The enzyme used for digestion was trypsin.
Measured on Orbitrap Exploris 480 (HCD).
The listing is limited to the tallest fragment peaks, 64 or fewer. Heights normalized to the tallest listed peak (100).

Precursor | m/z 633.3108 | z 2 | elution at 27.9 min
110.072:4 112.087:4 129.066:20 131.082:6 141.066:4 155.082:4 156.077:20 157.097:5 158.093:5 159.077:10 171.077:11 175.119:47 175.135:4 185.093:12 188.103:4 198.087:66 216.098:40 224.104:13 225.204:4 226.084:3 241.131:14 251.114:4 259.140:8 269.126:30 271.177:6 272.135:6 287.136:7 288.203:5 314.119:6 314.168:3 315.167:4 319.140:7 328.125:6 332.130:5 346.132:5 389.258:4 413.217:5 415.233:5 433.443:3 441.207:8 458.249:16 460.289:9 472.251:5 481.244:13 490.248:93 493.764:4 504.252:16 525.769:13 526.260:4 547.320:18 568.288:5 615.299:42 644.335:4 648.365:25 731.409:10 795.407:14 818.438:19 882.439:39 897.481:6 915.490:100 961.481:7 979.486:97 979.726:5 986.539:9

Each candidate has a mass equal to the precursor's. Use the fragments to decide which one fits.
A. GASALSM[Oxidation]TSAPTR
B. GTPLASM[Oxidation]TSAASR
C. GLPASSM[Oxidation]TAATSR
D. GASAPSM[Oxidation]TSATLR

GASAPSM[Oxidation]TSATLR, choice D. b and y ions matched in the spectrum: 7 for A, 2 for B, 1 for C and 13 for D.

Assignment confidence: 0.99
Fragment ions:
immonium R-NH3	112.09
b2	129.07
internal AS-CO	131.08
internal AS-H2O	141.07
internal PS-CO	157.10
y1-NH3	158.09
internal AS	159.08
y1	175.12
internal PS	185.09
a3	188.10
b3-H2O	198.09
b3	216.10
a4	259.14
b4-H2O	269.13
y2-NH3	271.18
b4	287.14
y2	288.20
internal PSM[Oxidation]-H2O	314.12
internal PSM[Oxidation]	332.13
y9-CH4SO++	458.25
y4	460.29
y9-H2O++	481.24
y9++	490.25
y10-CH4SO++	493.76
y10++	525.77
y5	547.32
y6	648.37
y7-CH4SO	731.41
y7	795.41
y8-CH4SO	818.44
y8	882.44
y9-CH4SO	915.49
y9-H2O	961.48
y9	979.49